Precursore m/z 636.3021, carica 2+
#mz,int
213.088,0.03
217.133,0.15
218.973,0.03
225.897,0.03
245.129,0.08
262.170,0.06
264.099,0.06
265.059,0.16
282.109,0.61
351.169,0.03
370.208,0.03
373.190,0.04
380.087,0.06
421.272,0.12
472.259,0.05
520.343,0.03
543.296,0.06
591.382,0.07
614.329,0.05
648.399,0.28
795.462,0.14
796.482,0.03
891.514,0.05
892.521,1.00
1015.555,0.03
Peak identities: 213.088: internal-PD, 217.133: internal-PF-CO, 245.129: internal-PF, 262.170: y2-NH3, 265.059: b2, 282.109: b3-H3PO4, 370.208: internal-VAAQ, 373.190: internal-PFGA, 380.087: b3, 421.272: y4, 472.259: internal-PFGAV, 520.343: y5, 543.296: internal-PFGAVA, 591.382: y6, 648.399: y7, 795.462: y8, 892.521: y9
Peptide matches: {"S(ph)PDPFGAVAAQK(+4)": 0.99}
PTMs: phosphorylation on S1 and a SILAC label on K12
Calculated mass: 1270.5897 Da
Mass error: -0.0 ppm
Share of listed intensity explained: 90%
Protein match: TSC22 domain family protein 4 (TSC22D4, Q9Y3Q8)
Protein positions: 279-290
Protein's organism: Homo sapiens
Measured neutral mass: 1270.590 Da

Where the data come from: Sample origin: Homo sapiens. Digestion was done with trypsin. Instrument of acquisition: Q Exactive HF-X. Charge deconvolution was applied to those fragments whose charge was readable.